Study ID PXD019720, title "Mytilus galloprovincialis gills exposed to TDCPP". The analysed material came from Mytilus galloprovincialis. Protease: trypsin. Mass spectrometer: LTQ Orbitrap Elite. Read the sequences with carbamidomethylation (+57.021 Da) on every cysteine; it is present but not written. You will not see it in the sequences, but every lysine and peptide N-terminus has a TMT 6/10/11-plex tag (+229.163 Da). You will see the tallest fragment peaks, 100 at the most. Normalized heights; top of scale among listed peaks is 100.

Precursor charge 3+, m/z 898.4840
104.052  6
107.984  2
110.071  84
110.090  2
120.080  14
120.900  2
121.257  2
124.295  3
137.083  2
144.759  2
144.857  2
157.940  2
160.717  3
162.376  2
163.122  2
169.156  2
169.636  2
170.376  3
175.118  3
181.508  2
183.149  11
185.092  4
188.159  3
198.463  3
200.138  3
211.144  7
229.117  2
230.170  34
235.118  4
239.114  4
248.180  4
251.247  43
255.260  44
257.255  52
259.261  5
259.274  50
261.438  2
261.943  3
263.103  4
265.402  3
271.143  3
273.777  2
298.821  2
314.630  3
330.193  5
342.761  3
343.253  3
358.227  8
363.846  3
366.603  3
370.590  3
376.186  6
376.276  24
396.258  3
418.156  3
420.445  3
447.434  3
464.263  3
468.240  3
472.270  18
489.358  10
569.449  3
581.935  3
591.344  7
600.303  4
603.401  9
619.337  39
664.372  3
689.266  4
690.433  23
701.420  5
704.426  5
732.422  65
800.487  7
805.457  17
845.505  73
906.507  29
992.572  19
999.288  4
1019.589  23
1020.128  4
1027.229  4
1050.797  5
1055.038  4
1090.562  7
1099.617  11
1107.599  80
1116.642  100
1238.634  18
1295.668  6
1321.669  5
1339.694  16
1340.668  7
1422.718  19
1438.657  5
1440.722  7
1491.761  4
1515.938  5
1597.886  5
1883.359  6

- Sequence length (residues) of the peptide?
  19 residues.

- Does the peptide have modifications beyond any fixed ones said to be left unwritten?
  Nope.

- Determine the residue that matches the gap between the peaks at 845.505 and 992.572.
  The residue mass of phenylalanine (F) is 147.068, which matches the gap of 147.067.

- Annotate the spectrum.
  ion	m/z
y1 +K	376.276
y2 +I	489.358
y3 +N	603.401
y4 +S	690.433
y5 +D	805.457
y6 +T	906.507
y7 +L	1019.589
y8 +P	1116.642
b1 +Q	358.227
b2 +N	472.270
b3 +F	619.337
b4 +L	732.422
b5 +L	845.505
b6 +F	992.572
b7 +D	1107.599
b8 +M	1238.634
b9 +T	1339.694
b10 +T	1440.722
y8-NH3	1099.617
b9-H2O	1321.669
b10-H2O	1422.718
a3	591.344
a4	704.426
internal-PL-CO	183.149
internal-PL	211.144
internal-HP	235.118
internal-TH	239.114
internal-FD	263.103
internal-LFD	376.186
internal-TDSN	418.156
M immonium	104.052
H immonium	110.071
F immonium	120.080
whole tag	230.170

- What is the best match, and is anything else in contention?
  QNFLLFDMTTHPLTDSNIK [99%]

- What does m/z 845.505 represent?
  m/z 845.505, ion b5, the first 5 residues (QNFLL), charge 1+.

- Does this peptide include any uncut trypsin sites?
  Missed sites: 0.

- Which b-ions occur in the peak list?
  b1, b2, b3, b4, b5, b6, b7, b8, b9 and b10.